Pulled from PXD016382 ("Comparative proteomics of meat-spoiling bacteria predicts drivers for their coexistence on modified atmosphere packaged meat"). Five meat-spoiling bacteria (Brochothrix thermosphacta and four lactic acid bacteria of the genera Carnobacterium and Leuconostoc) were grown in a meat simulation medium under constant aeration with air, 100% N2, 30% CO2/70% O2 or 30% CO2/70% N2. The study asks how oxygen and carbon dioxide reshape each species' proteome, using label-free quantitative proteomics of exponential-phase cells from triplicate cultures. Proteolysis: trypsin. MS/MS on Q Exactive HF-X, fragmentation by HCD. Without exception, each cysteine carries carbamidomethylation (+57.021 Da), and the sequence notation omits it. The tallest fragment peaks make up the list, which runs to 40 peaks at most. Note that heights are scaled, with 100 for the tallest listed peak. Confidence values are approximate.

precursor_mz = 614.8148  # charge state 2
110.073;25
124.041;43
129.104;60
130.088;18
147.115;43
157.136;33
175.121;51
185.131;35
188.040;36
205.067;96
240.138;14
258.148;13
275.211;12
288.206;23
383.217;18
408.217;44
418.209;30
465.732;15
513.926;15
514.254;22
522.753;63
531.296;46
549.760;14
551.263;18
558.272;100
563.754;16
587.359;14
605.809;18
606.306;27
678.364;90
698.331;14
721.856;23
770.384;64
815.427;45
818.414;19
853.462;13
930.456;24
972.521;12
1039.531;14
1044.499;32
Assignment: IANDHFINER, 99%
Molecular formula: C53H81N17O17
Precursor error: +12.5 ppm
Bond coverage: 8 of 9
Source protein: Phosphate-specific transport system accessory protein PhoU (phoU, A0A2R7ZYM6)
Location: 46-55
Taxon: Carnobacterium divergens
Termini: one end was not made by the enzyme
Order not fixed by the main ion series: N8-E9
Annotation: 110.07 [immonium H] | 157.14 [a2] | 175.12 [y1] | 185.13 [b2] | 408.22 [y6^2+] | 418.21 [y3] | 465.73 [y7^2+] | 522.75 [y8^2+] | 531.30 [y4] | 549.76 [y9-NH3^2+] | 551.26 [b5] | 558.27 [y9^2+] | 605.81 [p-H2O^2+] | 606.31 [p-NH3^2+] | 678.36 [y5] | 698.33 [b6] | 815.43 [y6] | 930.46 [y7] | 1044.50 [y8]